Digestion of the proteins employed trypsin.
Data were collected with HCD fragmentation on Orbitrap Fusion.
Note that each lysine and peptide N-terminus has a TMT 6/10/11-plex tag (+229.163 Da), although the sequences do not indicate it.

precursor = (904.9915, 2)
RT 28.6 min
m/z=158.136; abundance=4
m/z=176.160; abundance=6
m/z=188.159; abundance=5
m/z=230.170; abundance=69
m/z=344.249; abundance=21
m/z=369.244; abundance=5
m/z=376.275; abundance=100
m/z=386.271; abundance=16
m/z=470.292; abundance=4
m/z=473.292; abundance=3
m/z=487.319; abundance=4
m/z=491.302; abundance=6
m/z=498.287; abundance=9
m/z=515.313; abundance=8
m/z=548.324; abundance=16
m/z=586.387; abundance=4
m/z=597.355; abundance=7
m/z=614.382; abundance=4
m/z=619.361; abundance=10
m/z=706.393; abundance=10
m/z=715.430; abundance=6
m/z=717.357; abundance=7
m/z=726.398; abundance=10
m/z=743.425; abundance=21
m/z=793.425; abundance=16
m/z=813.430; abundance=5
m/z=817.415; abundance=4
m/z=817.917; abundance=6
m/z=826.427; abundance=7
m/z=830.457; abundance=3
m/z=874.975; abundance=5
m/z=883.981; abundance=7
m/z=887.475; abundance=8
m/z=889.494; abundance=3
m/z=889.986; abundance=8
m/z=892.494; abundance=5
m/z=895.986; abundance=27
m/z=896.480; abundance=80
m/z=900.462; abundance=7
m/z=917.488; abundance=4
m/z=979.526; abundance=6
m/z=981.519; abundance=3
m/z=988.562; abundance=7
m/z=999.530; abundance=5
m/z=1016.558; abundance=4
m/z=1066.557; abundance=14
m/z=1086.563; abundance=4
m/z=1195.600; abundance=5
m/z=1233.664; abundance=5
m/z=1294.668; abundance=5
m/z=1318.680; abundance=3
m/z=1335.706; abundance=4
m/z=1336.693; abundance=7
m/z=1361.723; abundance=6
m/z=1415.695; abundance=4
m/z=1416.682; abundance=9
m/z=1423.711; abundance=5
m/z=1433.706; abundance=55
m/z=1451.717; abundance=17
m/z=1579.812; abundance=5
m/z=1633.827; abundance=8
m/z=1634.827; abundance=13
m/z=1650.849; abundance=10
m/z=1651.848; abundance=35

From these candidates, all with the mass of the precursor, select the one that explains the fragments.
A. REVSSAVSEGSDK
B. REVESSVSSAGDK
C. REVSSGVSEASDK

REVESSVSSAGDK, labeled B. Count the b and y ions that match: 11 for A, 22 for B and 11 for C.

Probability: 99%
What each peak is:
ion	m/z
tag ion	230.170
y1	376.275
b1	386.271
y2-H2O	473.292
a2	487.319
y2	491.302
b2-NH3	498.287
b2	515.313
y3	548.324
a3	586.387
b3-NH3	597.355
b3	614.382
y4	619.361
y5	706.393
a4	715.430
b12++	717.357
b4-NH3	726.398
b4	743.425
y6	793.425
b5-NH3	813.430
b5	830.457
a6	889.494
y7	892.494
prec-H2O++	895.986
prec-NH3++	896.480
b6-NH3	900.462
b6	917.488
y8	979.526
a7	988.562
b7-NH3	999.530
b7	1016.558
y9	1066.557
b8-NH3	1086.563
y10	1195.600
y11	1294.668
b11	1318.680
b12-H2O	1415.695
b12-NH3	1416.682
y12	1423.711
b12	1433.706